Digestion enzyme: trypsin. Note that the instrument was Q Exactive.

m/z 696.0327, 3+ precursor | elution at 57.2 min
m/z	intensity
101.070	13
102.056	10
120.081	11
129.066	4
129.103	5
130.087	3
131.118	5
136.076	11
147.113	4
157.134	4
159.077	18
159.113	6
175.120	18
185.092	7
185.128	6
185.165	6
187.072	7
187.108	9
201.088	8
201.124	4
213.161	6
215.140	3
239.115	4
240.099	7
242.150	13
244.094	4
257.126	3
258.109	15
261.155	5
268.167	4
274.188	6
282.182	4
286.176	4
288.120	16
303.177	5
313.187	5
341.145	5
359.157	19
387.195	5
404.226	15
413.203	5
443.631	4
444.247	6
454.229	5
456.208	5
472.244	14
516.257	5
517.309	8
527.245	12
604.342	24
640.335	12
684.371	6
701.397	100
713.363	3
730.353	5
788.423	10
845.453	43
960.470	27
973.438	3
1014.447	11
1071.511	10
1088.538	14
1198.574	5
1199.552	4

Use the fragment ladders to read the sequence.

Precursor at m/z 696.0327 and 3+, hence neutral mass 2085.076 Da.

Beginning at water plus a proton (19.018), read the y ions from the C-terminus:
y1 175.120: +156.102 = R
y2 303.177: +128.057 = Q
y3 404.226: +101.049 = T
y4 517.309: +113.083 = L/I
y5 604.342: +87.033 = S
y6 701.397: +97.055 = P
y7 788.423: +87.026 = S
y8 845.453: +57.030 = G
y9 960.470: +115.017 = D
y10 1088.538: +128.068 = Q
Taking the last y ion from MH+ leaves 997.55 = a gap of unknown composition

b series | from N-terminus | start H+ (1.007):
b2 159.077: +158.070 = a gap consistent with A + S, or G + T
b3 288.120: +129.043 = E
b4 359.157: +71.037 = A
b5 472.244: +113.087 = L/I

Joining the ladders at b 472.244 and y 1088.538: 526.31 = a gap of unknown composition

Together the steps give <gap 158.070>EAL<gap 526.31>QDGSPSLTQR, with each open stretch written as its mass. Leu and Ile weigh the same, so both are written L.

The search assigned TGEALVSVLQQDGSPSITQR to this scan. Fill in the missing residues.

TG accounts for the 158.070 gap (calc. 158.069).
VSVLQ accounts for the 526.31 gap (calc. 526.311).
Total: 2085.070 Da calculated, 2085.076 Da from the precursor.

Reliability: 0.99
Matched peaks: 101.070 immonium Q, 102.056 immonium E, 157.134 int AL-CO, 159.077 b2, 159.113 int VS-CO, 175.120 y1, 185.092 int SP, 185.128 int AL, 185.165 int LV-CO, 187.072 int GE, 187.108 int VS, 201.088 int EA, 201.124 int SI, 213.161 int LV, 215.140 int IT, 240.099 int GEA-H2O, 242.150 int LQ, 244.094 int QD, 257.126 int QQ, 258.109 int GEA, 268.167 int VSV-H2O, 286.176 int VSV, 288.120 b3, 303.177 y2, 341.145 b4-H2O, 359.157 b4, 387.195 y3-NH3, 404.226 y3, 444.247 a5, 454.229 b5-H2O, 472.244 b5, 517.309 y4, 604.342 y5, 640.335 b7-H2O, 684.371 y6-NH3, 701.397 y6, 788.423 y7, 845.453 y8, 960.470 y9, 1071.511 y10-NH3, 1088.538 y10, 1198.574 y11-H2O
Further peaks fit a co-eluting peptide: RFPDVDNEVGEDYFEVR, charge 3, m/z 695.99; its peaks: 274.188 y2, 516.257 b4, 713.363 y5, 730.353 b6, 973.438 b8